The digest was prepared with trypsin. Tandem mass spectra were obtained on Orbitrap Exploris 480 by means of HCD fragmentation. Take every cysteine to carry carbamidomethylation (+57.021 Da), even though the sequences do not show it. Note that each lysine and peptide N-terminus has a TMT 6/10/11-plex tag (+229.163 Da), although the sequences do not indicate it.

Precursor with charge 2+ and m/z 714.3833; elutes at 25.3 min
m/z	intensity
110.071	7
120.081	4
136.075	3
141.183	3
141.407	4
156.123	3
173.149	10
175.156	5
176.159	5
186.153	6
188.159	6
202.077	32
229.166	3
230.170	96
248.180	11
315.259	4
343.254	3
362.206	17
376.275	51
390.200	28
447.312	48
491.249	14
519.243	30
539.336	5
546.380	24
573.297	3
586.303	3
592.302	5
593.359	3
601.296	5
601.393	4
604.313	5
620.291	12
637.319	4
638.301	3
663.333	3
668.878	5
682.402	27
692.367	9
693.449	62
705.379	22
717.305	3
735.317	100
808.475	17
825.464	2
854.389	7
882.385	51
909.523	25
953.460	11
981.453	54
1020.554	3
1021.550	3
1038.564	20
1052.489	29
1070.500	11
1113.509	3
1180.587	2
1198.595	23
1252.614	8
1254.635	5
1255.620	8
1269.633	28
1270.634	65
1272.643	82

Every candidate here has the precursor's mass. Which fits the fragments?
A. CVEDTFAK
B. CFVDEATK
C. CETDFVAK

CETDFVAK, option C. Matched b and y ions by option: 6 for A, 4 for B and 14 for C.

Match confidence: 0.99
Identified fragments:
120.081,imm(F)
230.170,whole tag
362.206,a(1)
376.275,y(1)
390.200,b(1)
447.312,y(2)
491.249,a(2)
519.243,b(2)
546.380,y(3)
620.291,b(3)
693.449,y(4)
705.379,precursor-H2O 2+
717.305,b(4)-H2O
735.317,b(4)
808.475,y(5)
854.389,a(5)
882.385,b(5)
909.523,y(6)
953.460,a(6)
981.453,b(6)
1020.554,y(7)-H2O
1021.550,y(7)-H2O isotope
1038.564,y(7)
1052.489,b(7)